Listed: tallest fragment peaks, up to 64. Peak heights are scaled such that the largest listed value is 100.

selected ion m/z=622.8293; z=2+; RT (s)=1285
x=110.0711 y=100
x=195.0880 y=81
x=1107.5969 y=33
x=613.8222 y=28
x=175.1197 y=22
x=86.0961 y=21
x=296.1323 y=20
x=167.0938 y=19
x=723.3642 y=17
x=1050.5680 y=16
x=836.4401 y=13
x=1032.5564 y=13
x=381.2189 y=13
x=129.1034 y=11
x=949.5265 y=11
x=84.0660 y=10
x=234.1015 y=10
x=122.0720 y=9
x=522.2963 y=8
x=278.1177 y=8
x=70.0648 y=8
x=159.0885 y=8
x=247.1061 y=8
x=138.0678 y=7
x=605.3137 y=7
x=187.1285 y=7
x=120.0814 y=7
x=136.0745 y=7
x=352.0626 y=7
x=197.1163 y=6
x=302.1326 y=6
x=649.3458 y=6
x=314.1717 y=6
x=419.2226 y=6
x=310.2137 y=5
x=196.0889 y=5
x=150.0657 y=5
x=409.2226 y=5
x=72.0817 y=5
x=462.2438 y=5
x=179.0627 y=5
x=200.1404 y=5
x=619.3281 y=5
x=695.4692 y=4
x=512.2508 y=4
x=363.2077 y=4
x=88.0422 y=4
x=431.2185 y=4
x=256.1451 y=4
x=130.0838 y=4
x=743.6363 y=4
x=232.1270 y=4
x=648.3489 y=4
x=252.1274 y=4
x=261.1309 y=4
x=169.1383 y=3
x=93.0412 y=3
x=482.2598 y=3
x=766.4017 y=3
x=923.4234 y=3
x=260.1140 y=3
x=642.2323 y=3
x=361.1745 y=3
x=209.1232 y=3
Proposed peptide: HGTLLNFMGVR
Chance of being right: 0.99
PTMs: none
Theoretical neutral mass: 1243.6496 Da
Source protein: Amine oxidase (LOC725007, A0A7M7IS24)
Protein's organism: Apis mellifera
Neutral mass: 1243.644 Da
Residues whose order the peaks leave open: N6-F7, M8-V10
Marked peaks:
- V immonium, 72.0817
- L/I immonium, 86.0961
- H immonium, 110.0711
- F immonium, 120.0814
- a2, 167.0938
- y1, 175.1197
- b2, 195.0880
- b2 13C, 196.0889
- b3-H2O, 278.1177
- b3, 296.1323
- y3-NH3, 314.1717
- a4, 381.2189
- b4, 409.2226
- y4, 462.2438
- b5, 522.2963
- p-H2O²⁺, 613.8222
- b6-NH3, 619.3281
- y6, 723.3642
- b7-NH3, 766.4017
- y7, 836.4401
- y8, 949.5265
- y9-H2O, 1032.5564
- y9, 1050.5680
- y10, 1107.5969

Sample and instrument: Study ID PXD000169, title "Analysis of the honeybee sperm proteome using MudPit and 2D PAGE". The sample derives from Apis mellifera. Sample conditions: material: sperm; time: adult male, 2-3 weeks after emergence; method: MudPIT, strong cation exchange then C18, Agilent QTOF. Cleavage enzyme: trypsin.